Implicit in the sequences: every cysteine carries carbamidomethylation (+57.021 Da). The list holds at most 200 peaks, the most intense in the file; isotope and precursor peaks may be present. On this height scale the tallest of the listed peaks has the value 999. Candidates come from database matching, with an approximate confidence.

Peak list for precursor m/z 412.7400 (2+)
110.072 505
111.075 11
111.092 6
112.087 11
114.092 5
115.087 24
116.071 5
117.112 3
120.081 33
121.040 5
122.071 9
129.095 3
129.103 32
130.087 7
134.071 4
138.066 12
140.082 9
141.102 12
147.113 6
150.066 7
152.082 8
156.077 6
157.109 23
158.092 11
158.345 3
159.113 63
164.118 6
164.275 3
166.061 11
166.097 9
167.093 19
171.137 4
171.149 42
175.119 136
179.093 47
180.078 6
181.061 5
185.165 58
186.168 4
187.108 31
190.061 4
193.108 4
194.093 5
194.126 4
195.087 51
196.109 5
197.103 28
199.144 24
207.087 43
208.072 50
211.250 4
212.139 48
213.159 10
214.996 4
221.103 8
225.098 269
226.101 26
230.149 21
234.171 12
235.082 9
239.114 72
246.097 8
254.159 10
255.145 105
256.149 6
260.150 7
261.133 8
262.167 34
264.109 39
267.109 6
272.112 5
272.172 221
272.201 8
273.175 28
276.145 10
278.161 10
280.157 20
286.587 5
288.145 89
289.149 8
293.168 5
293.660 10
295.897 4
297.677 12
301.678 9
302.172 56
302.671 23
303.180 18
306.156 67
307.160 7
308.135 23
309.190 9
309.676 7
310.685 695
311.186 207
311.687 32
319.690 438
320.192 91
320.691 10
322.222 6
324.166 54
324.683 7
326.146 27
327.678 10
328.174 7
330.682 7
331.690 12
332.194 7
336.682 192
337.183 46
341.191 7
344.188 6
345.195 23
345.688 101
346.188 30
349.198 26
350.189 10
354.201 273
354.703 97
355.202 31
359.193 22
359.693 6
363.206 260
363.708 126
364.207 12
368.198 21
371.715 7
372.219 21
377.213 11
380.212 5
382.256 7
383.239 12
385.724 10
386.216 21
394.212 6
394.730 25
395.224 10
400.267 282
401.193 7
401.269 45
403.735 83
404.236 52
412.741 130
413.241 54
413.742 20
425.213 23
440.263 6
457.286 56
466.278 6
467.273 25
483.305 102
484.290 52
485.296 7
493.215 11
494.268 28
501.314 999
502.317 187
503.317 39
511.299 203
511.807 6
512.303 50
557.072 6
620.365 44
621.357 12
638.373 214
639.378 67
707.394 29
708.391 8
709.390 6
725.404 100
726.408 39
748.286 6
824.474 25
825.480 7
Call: VSHTKPR
Assignment confidence: high
Next best: none in contention
Molecular formula: C35H61N13O10
Precursor mass error: -1.2 ppm
Share of listed intensity explained: 76%
Taxon: Homo sapiens
Residues whose order the peaks leave open: none
Ion assignments: 175.119 is y1; 272.172 is y2; 400.267 is y3; 501.314 is y4; 638.373 is y5; 319.690 is y5++; 725.404 is y6; 363.206 is y6++; 187.108 is b2; 324.166 is b3; 425.213 is b4; 157.109 is y1-H2O; 158.092 is y1-NH3; 254.159 is y2-H2O; 255.145 is y2-NH3; 382.256 is y3-H2O; 383.239 is y3-NH3; 483.305 is y4-H2O; 484.290 is y4-NH3; 620.365 is y5-H2O; 310.685 is y5-H2O++; 707.394 is y6-H2O; 354.201 is y6-H2O++; 306.156 is b3-H2O; 159.113 is a2; 403.735 is precursor-H2O++; 412.741 is precursor++; 824.474 is precursor; 197.103 is int. SH-CO; 207.087 is int. SH-H2O; 212.139 is int. TK-H2O; 221.103 is int. HT-H2O; 225.098 is int. SH; 230.149 is int. TK; 239.114 is int. HT; 308.135 is int. SHT-H2O; 326.146 is int. SHT; 110.072 is imm(H); 112.087 is imm(R-NH3); 111.075 is imm(H) isotope; 226.101 is int. SH isotope; 256.149 is y2-NH3 isotope; 273.175 is y2 isotope; 307.160 is b3-H2O isotope; 311.186 is y5-H2O++ isotope; 311.687 is y5-H2O++ 2nd isotope; 320.192 is y5++ isotope; 320.691 is y5++ 2nd isotope; 354.703 is y6-H2O++ isotope; 355.202 is y6-H2O++ 2nd isotope; 363.708 is y6++ isotope; 364.207 is y6++ 2nd isotope; 401.269 is y3 isotope; 404.236 is precursor-H2O++ isotope; 413.241 is precursor++ isotope; 413.742 is precursor++ 2nd isotope; 485.296 is y4-NH3 isotope; 502.317 is y4 isotope; 503.317 is y4 2nd isotope; 639.378 is y5 isotope; 708.391 is y6-H2O isotope; 709.390 is y6-H2O 2nd isotope; 726.408 is y6 isotope; 825.480 is precursor isotope

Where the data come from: The analysed material came from Homo sapiens. These are HCD spectra.